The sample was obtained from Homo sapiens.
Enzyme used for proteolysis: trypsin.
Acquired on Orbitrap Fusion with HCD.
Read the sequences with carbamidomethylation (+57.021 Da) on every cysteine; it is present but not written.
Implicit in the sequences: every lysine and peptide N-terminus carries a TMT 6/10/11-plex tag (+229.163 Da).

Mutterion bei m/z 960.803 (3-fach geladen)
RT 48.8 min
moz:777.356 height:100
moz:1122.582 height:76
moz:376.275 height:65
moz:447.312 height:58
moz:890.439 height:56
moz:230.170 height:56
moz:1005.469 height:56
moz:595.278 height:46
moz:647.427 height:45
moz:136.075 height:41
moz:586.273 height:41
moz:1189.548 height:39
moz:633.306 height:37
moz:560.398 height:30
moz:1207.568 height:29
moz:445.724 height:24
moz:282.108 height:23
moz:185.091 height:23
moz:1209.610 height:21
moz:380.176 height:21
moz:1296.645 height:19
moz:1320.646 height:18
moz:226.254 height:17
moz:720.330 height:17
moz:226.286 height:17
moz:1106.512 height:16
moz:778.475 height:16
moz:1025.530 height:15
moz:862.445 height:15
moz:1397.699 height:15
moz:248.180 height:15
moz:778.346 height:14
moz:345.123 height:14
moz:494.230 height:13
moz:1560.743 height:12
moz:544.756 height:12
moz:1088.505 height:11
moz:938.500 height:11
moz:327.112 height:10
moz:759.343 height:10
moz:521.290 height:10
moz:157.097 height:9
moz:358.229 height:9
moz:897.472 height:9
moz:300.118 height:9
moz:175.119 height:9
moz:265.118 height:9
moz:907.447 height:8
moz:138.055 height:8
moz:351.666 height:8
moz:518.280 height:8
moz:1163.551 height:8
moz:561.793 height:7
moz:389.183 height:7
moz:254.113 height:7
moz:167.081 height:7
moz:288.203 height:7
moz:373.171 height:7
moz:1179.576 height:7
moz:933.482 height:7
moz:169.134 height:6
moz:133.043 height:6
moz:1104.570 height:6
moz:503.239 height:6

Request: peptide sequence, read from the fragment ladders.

Precursor m/z 960.803 at 3+ works out to 2879.387 Da neutral mass.

y ions read from the C-terminal end; the starting point is water plus a proton (19.018):
y1 376.275: +357.257 = K(+229.16)
y2 447.312: +71.037 = A
y3 560.398: +113.086 = L/I
y4 647.427: +87.029 = S
y5 778.475: +131.048 = M
y6 938.500: +160.025 = C(+57.02)
y7 1025.530: +87.030 = S
y8 1122.582: +97.052 = P
y9 1209.610: +87.028 = S
y10 1296.645: +87.035 = S
y11 1397.699: +101.054 = T
y12 1560.743: +163.044 = Y
From the final y ion to the full peptide (MH+): 1319.65 = an unread stretch

b ladder, read from the N-terminal end, beginning with a proton (1.007):
b? 518.280: +517.273 = an unread stretch
b? 633.306: +115.026 = D
b? 720.330: +87.024 = S
b? 777.356: +57.026 = G
b? 890.439: +113.083 = L/I
b? 1005.469: +115.030 = D
b? 1106.512: +101.043 = T
b? 1207.568: +101.056 = T
b? 1320.646: +113.078 = L/I

Together the steps give [517.273]DSGLDTTLYTSSPSCMSLAK, with each open stretch written as its mass. Each L may be isoleucine.

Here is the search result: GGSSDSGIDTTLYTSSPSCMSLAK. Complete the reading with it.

[TMT6plex]-GGSS weighs 517.270, for the gap of 517.273.
The whole peptide comes to 2879.393 Da, against 2879.387 measured.

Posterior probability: 99%
Fragment matches: 133.043 [Imm-C(cam)] | 136.075 [Imm-Y] | 157.097 [int(SP-CO)] | 167.081 [int(SP-H2O)] | 185.091 [int(SP)] | 230.170 [whole tag] | 265.118 [int(YT)] | 327.112 [int(PSC-H2O)] | 345.123 [int(PSC)] | 373.171 [int(DSGI)] | 376.275 [y1] | 447.312 [y2] | 518.280 [b4] | 560.398 [y3] | 561.793 [y8^2] | 633.306 [b5] | 647.427 [y4] | 720.330 [b6] | 759.343 [b7-H2O] | 777.356 [b7] | 778.475 [y5] | 862.445 [a8] | 890.439 [b8] | 938.500 [y6] | 1005.469 [b9] | 1025.530 [y7] | 1088.505 [b10-H2O] | 1104.570 [y8-H2O] | 1106.512 [b10] | 1122.582 [y8] | 1189.548 [b11-H2O] | 1207.568 [b11] | 1209.610 [y9] | 1296.645 [y10] | 1320.646 [b12] | 1397.699 [y11] | 1560.743 [y12]